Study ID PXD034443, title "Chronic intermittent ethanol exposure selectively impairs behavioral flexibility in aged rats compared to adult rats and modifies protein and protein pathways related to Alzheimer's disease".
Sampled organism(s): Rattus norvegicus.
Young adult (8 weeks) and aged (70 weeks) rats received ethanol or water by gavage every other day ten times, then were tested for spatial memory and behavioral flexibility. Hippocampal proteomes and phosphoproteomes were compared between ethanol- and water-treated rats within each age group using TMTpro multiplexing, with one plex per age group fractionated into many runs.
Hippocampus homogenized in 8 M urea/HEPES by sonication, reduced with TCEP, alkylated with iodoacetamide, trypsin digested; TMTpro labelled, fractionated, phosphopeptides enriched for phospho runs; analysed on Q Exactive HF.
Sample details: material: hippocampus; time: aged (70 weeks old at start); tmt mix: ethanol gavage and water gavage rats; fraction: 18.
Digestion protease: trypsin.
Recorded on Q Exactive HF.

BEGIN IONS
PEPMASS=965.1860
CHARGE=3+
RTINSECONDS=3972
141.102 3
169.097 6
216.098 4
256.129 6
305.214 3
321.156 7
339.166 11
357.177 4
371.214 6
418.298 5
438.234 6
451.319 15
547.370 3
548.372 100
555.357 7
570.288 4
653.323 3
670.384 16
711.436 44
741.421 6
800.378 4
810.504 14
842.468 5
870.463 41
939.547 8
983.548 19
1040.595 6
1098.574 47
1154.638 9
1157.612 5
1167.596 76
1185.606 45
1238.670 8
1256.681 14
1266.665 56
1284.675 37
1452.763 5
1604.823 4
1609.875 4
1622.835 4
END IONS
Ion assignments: {"y1": 451.32, "y2": 548.37, "y3": 711.44, "y4": 810.50, "y5": 939.55, "y6": 1040.60, "y7": 1154.64, "y12": 1609.88, "b1": 418.30, "b2": 555.36, "b3": 670.38, "b4": 741.42, "b4++": 371.21, "b5": 870.46, "b6": 983.55, "b7": 1098.57, "b8": 1185.61, "b9": 1284.68, "b11": 1452.76, "b8-H2O": 1167.60, "b9-H2O": 1266.67, "b13-H2O": 1622.84, "a5": 842.47, "a8": 1157.61, "a9": 1256.68, "int(PA-CO)": 141.10, "int(PA)": 169.10, "int(NT)": 216.10, "int(PAS)": 256.13, "int(PAST)": 357.18, "int(PASTVN)": 570.29, "intact tag": 305.21}
Best hit: [TMTpro]-LHDAELDSVPASTVNTEVYPK[TMTpro] 0.99
PTMs: a TMTpro tag on the N-terminus and a TMTpro tag on K21
Calculated monoisotopic mass: 2892.5366 Da
Precursor mass error: -0.1 ppm
Explained intensity: 93%
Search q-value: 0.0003
Organism: Rattus norvegicus
Measured neutral mass: 2892.536 Da